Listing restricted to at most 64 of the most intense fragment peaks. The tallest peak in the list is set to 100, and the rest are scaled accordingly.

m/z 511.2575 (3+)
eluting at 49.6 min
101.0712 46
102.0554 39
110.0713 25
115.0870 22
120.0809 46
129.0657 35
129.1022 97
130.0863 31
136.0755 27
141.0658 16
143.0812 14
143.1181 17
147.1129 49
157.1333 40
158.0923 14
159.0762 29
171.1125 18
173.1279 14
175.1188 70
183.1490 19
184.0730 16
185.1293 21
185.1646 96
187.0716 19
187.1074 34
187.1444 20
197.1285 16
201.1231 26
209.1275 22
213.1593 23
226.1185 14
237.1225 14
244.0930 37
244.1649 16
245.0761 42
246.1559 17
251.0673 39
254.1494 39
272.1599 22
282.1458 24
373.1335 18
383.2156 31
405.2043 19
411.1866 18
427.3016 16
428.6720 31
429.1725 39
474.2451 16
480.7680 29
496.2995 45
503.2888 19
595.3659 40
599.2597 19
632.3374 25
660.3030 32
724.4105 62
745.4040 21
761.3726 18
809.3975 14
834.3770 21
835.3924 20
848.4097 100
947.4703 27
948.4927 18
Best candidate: VLGADEVSEEEAKR, probability 99%
Mods: none | Backbone bonds with an ion: 7 of 13 | Protein match: Ycf3-interacting protein 1, chloroplastic (D9Q98_005794, A0A9D4TMJ5) | Protein's organism: Chlorella vulgaris | Stretches of unproven order: V1-L2, G3-E6, E11-K13
Assigned peaks: 102.0554 = imm(E); 158.0923 = y1-NH3; 175.1188 = y1; 185.1646 = a2; 213.1593 = b2; 244.0930 = internal GAD; 373.1335 = internal GADE; 474.2451 = y8++; 503.2888 = y4; 632.3374 = y5; 660.3030 = y12++; 761.3726 = y6; 848.4097 = y7; 947.4703 = y8

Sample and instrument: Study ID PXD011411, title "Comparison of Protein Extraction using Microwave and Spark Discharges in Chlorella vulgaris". The origin of the sample is Chlorella vulgaris. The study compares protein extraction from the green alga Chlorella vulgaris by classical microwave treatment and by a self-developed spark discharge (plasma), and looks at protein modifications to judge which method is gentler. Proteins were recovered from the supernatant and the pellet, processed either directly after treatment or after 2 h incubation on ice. Digestion: trypsin. Instrument = Q Exactive; fragmentation = HCD.